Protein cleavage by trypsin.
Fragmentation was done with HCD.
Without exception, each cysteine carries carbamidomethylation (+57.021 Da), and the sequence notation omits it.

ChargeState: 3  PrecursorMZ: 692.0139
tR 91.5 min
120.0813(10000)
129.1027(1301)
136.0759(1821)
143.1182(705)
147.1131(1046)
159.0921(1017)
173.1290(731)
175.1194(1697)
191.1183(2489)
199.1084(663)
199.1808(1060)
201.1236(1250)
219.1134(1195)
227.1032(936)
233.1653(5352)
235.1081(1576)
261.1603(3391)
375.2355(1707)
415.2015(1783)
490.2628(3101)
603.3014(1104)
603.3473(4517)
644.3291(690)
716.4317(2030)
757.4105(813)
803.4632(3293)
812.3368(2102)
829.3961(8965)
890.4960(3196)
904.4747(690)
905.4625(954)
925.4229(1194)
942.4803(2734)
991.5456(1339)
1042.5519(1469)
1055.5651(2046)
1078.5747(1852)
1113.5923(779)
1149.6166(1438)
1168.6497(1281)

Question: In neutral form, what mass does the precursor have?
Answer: Mass (neutral) 2073.020 Da, computed as (m/z − 1.00728) × 3.

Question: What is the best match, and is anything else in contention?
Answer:
1. AFGCVGGYIASTSSLIDTVR (high)

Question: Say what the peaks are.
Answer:
ion	m/z
y1+	175.1194
y3+	375.2355
y4+	490.2628
y5+	603.3473
y6+	716.4317
y7+	803.4632
y8+	890.4960
y9+	991.5456
y10+	1078.5747
y11+	1149.6166
b2+	219.1134
b8+	812.3368
b9+	925.4229
a2+	191.1183
internal SL-CO	173.1290
internal SL	201.1236
imm. F	120.0813
imm. Y	136.0759

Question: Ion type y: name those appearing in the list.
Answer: y1, y3, y4, y5, y6, y7, y8, y9, y10 and y11.

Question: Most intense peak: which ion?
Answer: m/z: 120.0813 | Ion: imm. F | Description: the immonium ion of phenylalanine

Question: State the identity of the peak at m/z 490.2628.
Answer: The ion y4+ gives the peak at m/z 490.2628; it corresponds to the last 4 residues (DTVR), charge 1+.

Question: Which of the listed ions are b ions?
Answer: b2, b8 and b9.